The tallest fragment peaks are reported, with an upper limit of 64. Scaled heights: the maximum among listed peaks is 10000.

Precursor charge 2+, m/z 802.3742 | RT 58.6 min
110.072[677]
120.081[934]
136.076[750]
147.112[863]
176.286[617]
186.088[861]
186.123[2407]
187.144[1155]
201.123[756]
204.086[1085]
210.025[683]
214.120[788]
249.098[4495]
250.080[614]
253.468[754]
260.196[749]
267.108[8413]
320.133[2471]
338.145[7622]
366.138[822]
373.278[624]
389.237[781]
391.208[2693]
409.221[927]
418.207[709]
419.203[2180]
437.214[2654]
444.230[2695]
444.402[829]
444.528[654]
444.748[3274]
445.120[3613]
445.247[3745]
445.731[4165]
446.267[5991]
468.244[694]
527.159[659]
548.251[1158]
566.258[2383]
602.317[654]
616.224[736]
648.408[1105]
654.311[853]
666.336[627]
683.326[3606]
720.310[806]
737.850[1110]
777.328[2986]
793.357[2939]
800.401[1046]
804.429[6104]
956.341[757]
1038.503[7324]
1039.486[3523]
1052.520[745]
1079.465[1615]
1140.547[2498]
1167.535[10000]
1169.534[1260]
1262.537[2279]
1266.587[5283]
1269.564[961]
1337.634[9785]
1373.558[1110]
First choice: EHAVEGDCDFQLLK
How sure: 0.99
Elemental formula: C69H106N18O24S; Precursor mass error: -0.6 ppm; Bond coverage: 9 of 13; Protein: Alpha-2-HS-glycoprotein (AHSG, P02765); Location: 107-120; Protein's organism: Homo sapiens; Neutral mass: 1602.734 Da
Peak identities: {"imm. H": 110.072, "imm. F": 120.081, "y1": 147.112, "b2-18": 249.098, "y2": 260.196, "b2": 267.108, "b3-18": 320.133, "b3": 338.145, "y3": 373.278, "a4": 409.221, "b4-18": 419.203, "b4": 437.214, "b5-18": 548.251, "b5": 566.258, "y5": 648.408, "b13-18(2+)": 720.310, "y13(2+)": 737.850, "parent-18(2+)": 793.357, "b9": 956.341, "y9": 1038.503, "y10": 1167.535, "y11": 1266.587, "y12": 1337.634}

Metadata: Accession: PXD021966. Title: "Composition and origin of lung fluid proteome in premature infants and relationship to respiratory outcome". organism=Homo sapiens. Sample conditions: material: tracheal aspirate; clinical group: intubated premature infant with lung injury. Protease for the digest: trypsin. Data were collected with HCD fragmentation on Q Exactive.